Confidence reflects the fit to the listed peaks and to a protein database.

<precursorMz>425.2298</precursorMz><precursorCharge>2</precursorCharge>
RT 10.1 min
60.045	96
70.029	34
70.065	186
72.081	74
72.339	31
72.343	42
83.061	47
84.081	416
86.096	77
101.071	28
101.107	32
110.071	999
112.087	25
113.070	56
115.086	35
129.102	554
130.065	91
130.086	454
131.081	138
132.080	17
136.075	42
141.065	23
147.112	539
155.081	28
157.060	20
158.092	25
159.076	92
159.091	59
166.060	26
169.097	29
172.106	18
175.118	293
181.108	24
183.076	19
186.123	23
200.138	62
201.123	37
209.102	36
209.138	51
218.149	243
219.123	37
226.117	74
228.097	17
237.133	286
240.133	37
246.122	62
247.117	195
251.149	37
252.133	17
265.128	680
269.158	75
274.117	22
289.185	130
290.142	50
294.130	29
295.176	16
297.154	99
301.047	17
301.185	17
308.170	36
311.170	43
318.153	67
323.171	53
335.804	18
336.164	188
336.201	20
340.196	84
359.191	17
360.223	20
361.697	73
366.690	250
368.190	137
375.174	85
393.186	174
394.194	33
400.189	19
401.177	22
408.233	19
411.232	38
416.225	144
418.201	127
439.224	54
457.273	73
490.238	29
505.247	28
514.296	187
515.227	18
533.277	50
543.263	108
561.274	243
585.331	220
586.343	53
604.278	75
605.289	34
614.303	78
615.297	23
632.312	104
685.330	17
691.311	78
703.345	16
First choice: (fo)-VHAGPAAAK - 90%
Elemental formula: C37H60N12O11 | Share of listed intensity explained: 70% | Precursor neutral mass: 848.445 Da | Order not shown by the fragments: none
Marked peaks: 147.112 y1, 218.149 y2, 289.185 y3, 360.223 y4, 457.273 y5, 514.296 y6, 585.331 y7, 361.697 y8(2+), 265.128 b2, 336.164 b3, 393.186 b4, 490.238 b5, 561.274 b6, 632.312 b7, 703.345 b8, 129.102 y1-H2O, 130.086 y1-NH3, 200.138 y2-H2O, 201.123 y2-NH3, 247.117 b2-H2O, 318.153 b3-H2O, 375.174 b4-H2O, 543.263 b6-H2O, 614.303 b7-H2O, 685.330 b8-H2O, 237.133 a2, 308.170 a3, 533.277 a6, 416.225 precursor-H2O(2+), 155.081 internal-GP, 169.097 internal-PA, 181.108 internal-HA-CO, 209.102 internal-HA, 226.117 internal-AGP, 240.133 internal-PAA, 297.154 internal-AGPA, 311.170 internal-PAAA, 70.065 immonium P, 72.081 immonium V, 84.081 immonium K-NH3, 101.107 immonium K, 110.071 immonium H

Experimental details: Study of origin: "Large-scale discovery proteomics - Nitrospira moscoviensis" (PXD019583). Sample origin: Nitrospira moscoviensis. Sample details: run type: fraction series; strain: M-1; genome: NZ_CP011801.1; material: cells; medium: NOB mineral salts medium with nitrite; setting: membrane bioreactor, steady state; extract: soluble protein fraction, high pH reversed-phase fractionated; fraction: high pH fraction 2. Proteins were cut into peptides with trypsin. Data were collected on Q Exactive.